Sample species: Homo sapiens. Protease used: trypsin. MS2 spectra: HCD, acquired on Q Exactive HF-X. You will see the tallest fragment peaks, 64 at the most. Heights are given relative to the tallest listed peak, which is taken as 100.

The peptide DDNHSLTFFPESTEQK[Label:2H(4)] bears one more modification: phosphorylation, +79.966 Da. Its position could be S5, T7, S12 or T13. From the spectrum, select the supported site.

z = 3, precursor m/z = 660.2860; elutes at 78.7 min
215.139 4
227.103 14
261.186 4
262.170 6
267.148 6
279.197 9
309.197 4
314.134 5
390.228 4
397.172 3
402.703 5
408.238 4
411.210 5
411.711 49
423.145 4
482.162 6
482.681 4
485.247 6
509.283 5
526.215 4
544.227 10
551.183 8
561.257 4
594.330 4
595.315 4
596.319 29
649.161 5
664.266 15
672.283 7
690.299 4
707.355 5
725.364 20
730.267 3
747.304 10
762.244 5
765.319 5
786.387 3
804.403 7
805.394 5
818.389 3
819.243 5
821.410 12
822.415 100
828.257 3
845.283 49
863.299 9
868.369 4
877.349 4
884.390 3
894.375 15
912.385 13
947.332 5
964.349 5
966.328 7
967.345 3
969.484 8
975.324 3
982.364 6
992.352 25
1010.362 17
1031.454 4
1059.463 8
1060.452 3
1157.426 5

Position of the modification: S5. Written out: DDNHS[Phospho]LTFFPESTEQK[Label:2H(4)]. The site that agrees with b5 at 649.161 and b6 at 762.244 is S5 and not T7. Evidence: y7++ at 411.711, y5 at 596.319 and y7 at 822.415. Fits S5. Does not fit S12. There is a fit between y7++ at 411.711, y5 at 596.319 and y7 at 822.415 and S5, and none between y7++ at 411.711, y5 at 596.319 and y7 at 822.415 and T13.

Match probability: 99%
Fragment ions:
m/z 279.20: y2 +QK[Label:2H(4)]
m/z 408.24: y3 +E
m/z 509.28: y4 +T
m/z 596.32: y5 +S
m/z 725.36: y6 +E
m/z 822.42: y7 +P
m/z 411.71: y7++
m/z 969.48: y8 +F
m/z 485.25: y8++
m/z 482.16: b4
m/z 649.16: b5 +S[Phospho]
m/z 762.24: b6 +L
m/z 863.30: b7 +T
m/z 1010.36: b8 +F
m/z 1157.43: b9 +F
m/z 261.19: y2-H2O
m/z 262.17: y2-NH3
m/z 390.23: y3-H2O
m/z 707.36: y6-H2O
m/z 804.40: y7-H2O
m/z 805.39: y7-NH3
m/z 402.70: y7-H2O++
m/z 551.18: b5-H3PO4
m/z 664.27: b6-H3PO4
m/z 765.32: b7-H3PO4
m/z 845.28: b7-H2O
m/z 423.15: b7-H2O++
m/z 912.39: b8-H3PO4
m/z 992.35: b8-H2O
m/z 1059.46: b9-H3PO4
m/z 982.36: a8
m/z 215.14: int(LT)
m/z 227.10: int(PE)
m/z 314.13: int(PES)
m/z 544.23: int(PESTE)
m/z 672.28: int(PESTEQ)